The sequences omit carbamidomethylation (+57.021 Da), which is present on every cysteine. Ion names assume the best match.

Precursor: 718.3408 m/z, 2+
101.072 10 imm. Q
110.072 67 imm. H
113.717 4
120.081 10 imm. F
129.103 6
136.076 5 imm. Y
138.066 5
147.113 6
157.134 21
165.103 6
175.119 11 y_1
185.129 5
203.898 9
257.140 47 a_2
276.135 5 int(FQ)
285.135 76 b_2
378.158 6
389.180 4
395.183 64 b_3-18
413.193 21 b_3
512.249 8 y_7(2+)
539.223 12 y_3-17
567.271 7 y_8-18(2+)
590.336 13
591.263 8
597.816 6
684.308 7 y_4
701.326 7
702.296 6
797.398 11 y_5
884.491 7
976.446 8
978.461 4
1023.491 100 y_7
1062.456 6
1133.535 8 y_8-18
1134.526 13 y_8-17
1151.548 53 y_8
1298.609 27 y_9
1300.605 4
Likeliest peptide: HFQPEIQW[+31.9898]YR
Assignment confidence: strong, 85%
Modifications: dioxidation on W8 | Elemental formula: C67H90N18O18 | Calculated monoisotopic mass: 1434.6680 Da | Explained intensity: 80% | Protein: Myomesin-1 (MYOM1, P52179) | Taxon: Homo sapiens | Residues whose order the peaks leave open: P4-E5, Q7-Y9

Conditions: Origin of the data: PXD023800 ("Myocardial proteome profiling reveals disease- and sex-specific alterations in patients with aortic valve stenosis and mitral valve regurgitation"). The sample was prepared from Homo sapiens. Sample details: run type: pooled QC; method: Q Exactive HF-X, label-free data-dependent acquisition, unfractionated. Digestion protease: trypsin. Fragmentation | HCD.